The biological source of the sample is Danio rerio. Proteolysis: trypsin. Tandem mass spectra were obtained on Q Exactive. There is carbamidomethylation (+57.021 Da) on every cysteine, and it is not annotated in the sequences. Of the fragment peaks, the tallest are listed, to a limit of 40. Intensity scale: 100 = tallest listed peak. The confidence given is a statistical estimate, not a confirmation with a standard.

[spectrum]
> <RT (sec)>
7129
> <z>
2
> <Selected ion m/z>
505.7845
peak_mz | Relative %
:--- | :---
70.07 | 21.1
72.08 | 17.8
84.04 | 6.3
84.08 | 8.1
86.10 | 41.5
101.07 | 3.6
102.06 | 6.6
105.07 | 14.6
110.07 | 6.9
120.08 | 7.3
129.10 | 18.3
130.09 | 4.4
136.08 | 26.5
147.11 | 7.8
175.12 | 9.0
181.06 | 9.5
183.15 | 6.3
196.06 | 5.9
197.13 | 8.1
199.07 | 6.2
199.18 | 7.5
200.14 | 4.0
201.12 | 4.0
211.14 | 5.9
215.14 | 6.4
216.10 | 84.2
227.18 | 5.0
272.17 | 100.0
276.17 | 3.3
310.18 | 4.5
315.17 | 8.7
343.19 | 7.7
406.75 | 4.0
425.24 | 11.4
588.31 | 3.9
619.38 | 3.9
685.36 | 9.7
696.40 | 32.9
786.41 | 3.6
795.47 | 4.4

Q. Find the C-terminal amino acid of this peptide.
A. R (arginine).

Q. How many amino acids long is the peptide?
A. The peptide is 9 residues long.

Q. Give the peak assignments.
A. 70.07 = imm(P), 72.08 = imm(V), 84.04 = imm(Q-17), 86.10 = imm(L/I), 101.07 = imm(Q), 175.12 = y1, 183.15 = int. PI-28, 197.13 = int. VP, 199.07 = b2-17, 211.14 = int. PI, 216.10 = b2, 272.17 = y2, 315.17 = b3, 425.24 = int. PIVD, 696.40 = y6, 795.47 = y7

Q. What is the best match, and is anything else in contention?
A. SQVPIVDPR (0.99)

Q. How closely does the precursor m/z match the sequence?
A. Calc. m/z 505.7851, error -1.2 ppm.

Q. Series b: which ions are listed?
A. b2 and b3.

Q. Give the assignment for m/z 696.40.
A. m/z 696.40 is identified as y6, representing the last 6 residues (PIVDPR), charge 1+.

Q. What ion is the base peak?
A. The m/z 272.17 peak is y2, meaning the last 2 residues (PR), charge 1+.